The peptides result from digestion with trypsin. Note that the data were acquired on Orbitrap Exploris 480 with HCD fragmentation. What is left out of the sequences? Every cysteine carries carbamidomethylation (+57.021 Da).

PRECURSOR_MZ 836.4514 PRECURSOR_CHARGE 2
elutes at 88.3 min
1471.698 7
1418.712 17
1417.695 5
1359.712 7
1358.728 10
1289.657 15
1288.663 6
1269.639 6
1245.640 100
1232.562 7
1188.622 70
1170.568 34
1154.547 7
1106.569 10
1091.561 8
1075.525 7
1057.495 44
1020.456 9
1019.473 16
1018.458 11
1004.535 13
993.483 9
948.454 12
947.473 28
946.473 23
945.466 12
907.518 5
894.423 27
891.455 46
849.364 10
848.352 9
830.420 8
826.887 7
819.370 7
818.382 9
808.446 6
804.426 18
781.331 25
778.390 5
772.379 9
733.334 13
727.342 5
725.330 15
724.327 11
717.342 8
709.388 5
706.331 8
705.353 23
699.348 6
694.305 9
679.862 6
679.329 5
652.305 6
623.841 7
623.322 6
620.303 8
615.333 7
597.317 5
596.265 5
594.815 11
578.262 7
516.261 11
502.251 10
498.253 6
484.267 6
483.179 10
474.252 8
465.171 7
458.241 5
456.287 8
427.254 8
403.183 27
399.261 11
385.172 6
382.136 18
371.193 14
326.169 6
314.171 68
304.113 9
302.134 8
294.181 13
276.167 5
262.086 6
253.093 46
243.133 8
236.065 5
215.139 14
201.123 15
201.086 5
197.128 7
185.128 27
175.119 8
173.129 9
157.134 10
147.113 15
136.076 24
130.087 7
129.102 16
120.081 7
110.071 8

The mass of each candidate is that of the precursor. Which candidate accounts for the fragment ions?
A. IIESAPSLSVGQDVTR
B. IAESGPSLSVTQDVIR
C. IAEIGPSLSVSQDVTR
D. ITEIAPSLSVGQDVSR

The answer is C.

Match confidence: confident
Marked peaks: 175.119 -> y(1)+; 276.167 -> y(2)+; 705.353 -> y(6)+; 804.426 -> y(7)+; 891.455 -> y(8)+; 1004.535 -> y(9)+; 1091.561 -> y(10)+; 1188.622 -> y(11)+; 594.815 -> y(11)++; 1245.640 -> y(12)+; 623.322 -> y(12)++; 1358.728 -> y(13)+; 679.862 -> y(13)++; 185.128 -> b(2)+; 314.171 -> b(3)+; 427.254 -> b(4)+; 157.134 -> a(2)+; 399.261 -> a(4)+; 371.193 -> internal AEIG
Probably co-isolated: DHETLQPVEYYFK (2+), giving 147.113 -> y(1)+; 253.093 -> b(2)+; 294.181 -> y(2)+; 382.136 -> b(3)+; 596.265 -> b(5)+; 724.327 -> b(6)+; 945.466 -> y(7)+